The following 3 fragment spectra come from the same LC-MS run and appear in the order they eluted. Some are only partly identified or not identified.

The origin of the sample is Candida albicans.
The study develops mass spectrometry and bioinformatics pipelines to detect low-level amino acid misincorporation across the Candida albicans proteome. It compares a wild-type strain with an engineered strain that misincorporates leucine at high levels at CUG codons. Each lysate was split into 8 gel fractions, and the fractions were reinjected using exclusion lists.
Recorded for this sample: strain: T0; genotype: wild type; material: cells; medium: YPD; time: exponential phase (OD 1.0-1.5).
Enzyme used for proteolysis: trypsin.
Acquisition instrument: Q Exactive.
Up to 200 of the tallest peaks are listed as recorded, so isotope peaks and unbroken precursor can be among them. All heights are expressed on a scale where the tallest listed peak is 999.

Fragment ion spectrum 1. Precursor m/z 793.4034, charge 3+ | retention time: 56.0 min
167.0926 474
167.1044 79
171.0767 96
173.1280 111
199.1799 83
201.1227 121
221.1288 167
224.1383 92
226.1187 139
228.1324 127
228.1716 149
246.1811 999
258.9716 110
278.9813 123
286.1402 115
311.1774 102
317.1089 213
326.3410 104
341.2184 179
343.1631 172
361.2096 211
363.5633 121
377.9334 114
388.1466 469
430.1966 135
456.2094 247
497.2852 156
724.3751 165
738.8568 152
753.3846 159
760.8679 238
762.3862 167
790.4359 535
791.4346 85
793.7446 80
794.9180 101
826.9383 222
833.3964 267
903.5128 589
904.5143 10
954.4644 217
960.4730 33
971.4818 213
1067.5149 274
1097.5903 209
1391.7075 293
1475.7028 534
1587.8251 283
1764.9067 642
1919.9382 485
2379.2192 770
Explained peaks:
ion	m/z
y2 +VK	246.1811
y3 +D	361.2096
y8	790.4359
y9 +L	903.5128
y10 +H[+57.0215]	1097.5903
y15	1764.9067
b4	388.1466
b9	971.4818
b12 +FYH[+57.0215]	1475.7028
y2-18	228.1716
b9-17	954.4644
internal AVD	286.1402
internal SND	317.1089
internal LIN	341.2184
internal NDL	343.1631
internal SNDL	430.1966
y8 isotope	791.4346
y9 isotope	904.5143
Peptide call: ASNDLINKDFYH[+57.0215]LSTAAVDVK (tentative, 40%); else anything else (tentative, 60%)

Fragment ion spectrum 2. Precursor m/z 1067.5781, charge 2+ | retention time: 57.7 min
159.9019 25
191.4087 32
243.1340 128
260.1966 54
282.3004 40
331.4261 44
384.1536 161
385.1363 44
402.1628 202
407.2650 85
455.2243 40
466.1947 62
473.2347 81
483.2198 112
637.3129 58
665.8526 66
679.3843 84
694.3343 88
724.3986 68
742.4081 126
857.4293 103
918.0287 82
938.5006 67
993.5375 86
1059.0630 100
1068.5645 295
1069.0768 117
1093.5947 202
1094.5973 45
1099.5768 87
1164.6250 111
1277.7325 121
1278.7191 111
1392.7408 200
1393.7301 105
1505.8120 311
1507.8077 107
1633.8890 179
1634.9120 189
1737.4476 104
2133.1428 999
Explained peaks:
ion	m/z
y2 +IK	260.1966
y3 +F	407.2650
y5 +D[+57.0215]D	694.3343
y9	1093.5947
y10 +A	1164.6250
y11 +L	1277.7325
y12 +D	1392.7408
y13 +I	1505.8120
y14 +K	1633.8890
b4	402.1628
b7 +VKI	742.4081
b8 +D	857.4293
b4-18	384.1536
b4-17	385.1363
b5-18	483.2198
b7-18	724.3986
prec-17^2+	1059.0630
y9 isotope	1094.5973
Peptide call: ANDTVKIDLATGKID[+57.0215]DFIK (doubtful, 30%); else ANDTVKIDLATGKIDD[+57.0215]FIK (doubtful, 30%); else ANDTVKIDLATGK[+57.0215]IDDFIK (doubtful, 15%); else anything else (doubtful, 25%)

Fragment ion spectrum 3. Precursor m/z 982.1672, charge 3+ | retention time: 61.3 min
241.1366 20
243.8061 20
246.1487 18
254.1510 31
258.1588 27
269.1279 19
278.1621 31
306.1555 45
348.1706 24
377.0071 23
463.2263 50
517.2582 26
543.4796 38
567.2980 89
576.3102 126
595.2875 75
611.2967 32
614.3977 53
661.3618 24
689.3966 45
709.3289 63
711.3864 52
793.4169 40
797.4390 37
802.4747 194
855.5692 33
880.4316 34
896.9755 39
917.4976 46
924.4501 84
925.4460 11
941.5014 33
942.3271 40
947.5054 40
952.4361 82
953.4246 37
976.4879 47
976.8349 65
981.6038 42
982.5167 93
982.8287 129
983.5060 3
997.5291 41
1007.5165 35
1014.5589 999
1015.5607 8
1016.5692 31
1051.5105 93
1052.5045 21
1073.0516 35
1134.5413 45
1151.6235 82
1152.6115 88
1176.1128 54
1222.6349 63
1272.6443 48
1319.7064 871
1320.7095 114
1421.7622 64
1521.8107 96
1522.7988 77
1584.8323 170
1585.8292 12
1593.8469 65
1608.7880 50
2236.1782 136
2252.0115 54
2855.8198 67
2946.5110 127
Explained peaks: -
Peptide call: none found